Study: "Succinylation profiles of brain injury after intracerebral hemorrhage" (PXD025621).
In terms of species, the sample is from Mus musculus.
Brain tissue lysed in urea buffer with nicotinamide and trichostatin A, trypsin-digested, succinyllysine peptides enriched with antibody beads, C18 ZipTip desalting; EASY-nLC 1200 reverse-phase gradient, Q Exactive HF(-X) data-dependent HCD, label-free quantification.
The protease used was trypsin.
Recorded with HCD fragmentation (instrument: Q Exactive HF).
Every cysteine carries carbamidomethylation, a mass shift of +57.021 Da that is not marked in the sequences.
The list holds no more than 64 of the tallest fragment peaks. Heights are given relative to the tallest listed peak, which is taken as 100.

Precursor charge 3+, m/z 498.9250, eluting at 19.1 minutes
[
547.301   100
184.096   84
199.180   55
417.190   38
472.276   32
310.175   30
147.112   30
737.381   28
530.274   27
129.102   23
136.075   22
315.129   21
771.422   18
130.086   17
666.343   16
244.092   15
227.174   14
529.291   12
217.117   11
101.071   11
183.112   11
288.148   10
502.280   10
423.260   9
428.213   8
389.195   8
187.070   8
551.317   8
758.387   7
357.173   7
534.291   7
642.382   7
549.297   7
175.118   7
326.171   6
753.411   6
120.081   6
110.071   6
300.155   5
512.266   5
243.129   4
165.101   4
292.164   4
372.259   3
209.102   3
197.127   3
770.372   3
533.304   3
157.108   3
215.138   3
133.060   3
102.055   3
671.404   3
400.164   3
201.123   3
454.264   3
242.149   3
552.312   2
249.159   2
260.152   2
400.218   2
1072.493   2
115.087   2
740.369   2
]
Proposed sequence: RMELK[+100.0160]ADQLYK
Match probability: 99%
Modifications: succinylation on K5; Formula: C65H107N17O21S; Error: -1.1 ppm; Explained intensity: 44%; Bond coverage: 9 of 10; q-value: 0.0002
Ion assignments:
[
547.301   100 "unknown"
184.096   84 "unknown"
199.180   55 "unknown"
417.190   38 "b3"
472.276   32 "unknown"
310.175   30 "y2"
147.112   30 "y1"
737.381   28 "y6"
530.274   27 "b4"
129.102   23 "y1-H2O"
136.075   22 "Imm-Y"
315.129   21 "internal ADQ"
771.422   18 "unknown"
130.086   17 "y1-NH3"
666.343   16 "y5"
244.092   15 "unknown"
227.174   14 "unknown"
529.291   12 "unknown"
217.117   11 "unknown"
101.071   11 "Imm-Q"
183.112   11 "unknown"
288.148   10 "b2"
502.280   10 "a4"
423.260   9 "y3"
428.213   8 "internal ADQL"
389.195   8 "a3"
187.070   8 "unknown"
551.317   8 "y4"
758.387   7 "b5"
357.173   7 "internal DQL"
534.291   7 "y4-NH3"
642.382   7 "unknown"
549.297   7 "unknown"
175.118   7 "unknown"
326.171   6 "unknown"
753.411   6 "unknown"
120.081   6 "unknown"
110.071   6 "unknown"
300.155   5 "unknown"
512.266   5 "b4-H2O"
243.129   4 "unknown"
165.101   4 "unknown"
292.164   4 "y2-H2O"
372.259   3 "unknown"
209.102   3 "unknown"
197.127   3 "unknown"
770.372   3 "unknown"
533.304   3 "y4-H2O"
157.108   3 "unknown"
215.138   3 "unknown"
133.060   3 "unknown"
102.055   3 "Imm-E"
671.404   3 "unknown"
400.164   3 "b3-NH3"
201.123   3 "unknown"
454.264   3 "unknown"
242.149   3 "unknown"
552.312   2 "unknown"
249.159   2 "unknown"
260.152   2 "a2"
400.218   2 "unknown"
1072.493   2 "unknown"
115.087   2 "unknown"
740.369   2 "b5-H2O"
]